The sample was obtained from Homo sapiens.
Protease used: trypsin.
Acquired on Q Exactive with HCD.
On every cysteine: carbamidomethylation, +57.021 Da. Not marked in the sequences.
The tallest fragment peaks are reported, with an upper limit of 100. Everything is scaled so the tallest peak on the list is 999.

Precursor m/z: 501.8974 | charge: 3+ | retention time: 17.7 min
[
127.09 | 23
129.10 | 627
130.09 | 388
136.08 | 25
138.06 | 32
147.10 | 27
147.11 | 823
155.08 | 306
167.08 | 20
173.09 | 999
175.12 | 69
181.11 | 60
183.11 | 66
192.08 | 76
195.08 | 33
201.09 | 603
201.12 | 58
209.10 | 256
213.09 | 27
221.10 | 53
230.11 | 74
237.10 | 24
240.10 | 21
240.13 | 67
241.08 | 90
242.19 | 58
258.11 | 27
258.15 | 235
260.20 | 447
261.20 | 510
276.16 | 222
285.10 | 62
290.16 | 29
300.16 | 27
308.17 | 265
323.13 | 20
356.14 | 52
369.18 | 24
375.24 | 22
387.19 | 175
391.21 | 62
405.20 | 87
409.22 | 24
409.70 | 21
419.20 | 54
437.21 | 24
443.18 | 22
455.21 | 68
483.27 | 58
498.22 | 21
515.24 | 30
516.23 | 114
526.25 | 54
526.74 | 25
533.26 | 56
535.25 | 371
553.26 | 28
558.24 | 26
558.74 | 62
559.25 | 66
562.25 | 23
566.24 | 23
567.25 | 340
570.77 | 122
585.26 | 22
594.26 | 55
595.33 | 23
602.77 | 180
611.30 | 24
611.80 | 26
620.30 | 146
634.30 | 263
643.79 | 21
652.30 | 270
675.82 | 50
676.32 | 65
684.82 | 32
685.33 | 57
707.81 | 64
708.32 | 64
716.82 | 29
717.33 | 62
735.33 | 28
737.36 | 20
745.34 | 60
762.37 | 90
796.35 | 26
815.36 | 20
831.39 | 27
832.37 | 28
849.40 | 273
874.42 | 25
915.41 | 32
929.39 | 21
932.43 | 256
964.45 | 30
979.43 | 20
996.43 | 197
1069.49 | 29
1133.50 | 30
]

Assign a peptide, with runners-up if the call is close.
AEVAHM[Oxidation]SQTQEEK
How sure: 99%

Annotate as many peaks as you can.
147.11 -> y1, 276.16 -> y2, 405.20 -> y3, 533.26 -> y4, 634.30 -> y5, 762.37 -> y6, 849.40 -> y7, 996.43 -> y8, 1133.50 -> y9, 567.25 -> y9²⁺, 602.77 -> y10²⁺, 652.30 -> y11²⁺, 716.82 -> y12²⁺, 201.09 -> b2, 300.16 -> b3, 129.10 -> y1-H2O, 130.09 -> y1-NH3, 258.15 -> y2-H2O, 387.19 -> y3-H2O, 516.23 -> y4-NH3, 745.34 -> y6-NH3, 831.39 -> y7-H2O, 832.37 -> y7-NH3, 932.43 -> y8-CH4SO, 1069.49 -> y9-CH4SO, 535.25 -> y9-CH4SO²⁺, 558.24 -> y9-H2O²⁺, 570.77 -> y10-CH4SO²⁺, 594.26 -> y10-NH3²⁺, 620.30 -> y11-CH4SO²⁺, 643.79 -> y11-NH3²⁺, 684.82 -> y12-CH4SO²⁺, 707.81 -> y12-H2O²⁺, 173.09 -> a2, 181.11 -> internal AH-CO, 209.10 -> internal AH, 230.11 -> internal QT, 240.10 -> internal QE-H2O, 258.11 -> internal QE, 285.10 -> internal HM[Oxidation], 308.17 -> internal VAH, 356.14 -> internal AHM[Oxidation], 437.21 -> internal EVAH, 455.21 -> internal VAHM[Oxidation], 708.32 -> y12-H2O²⁺ iso1

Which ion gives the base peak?
m/z 173.09: a2, the first 2 residues (AE), charge 1+, minus CO.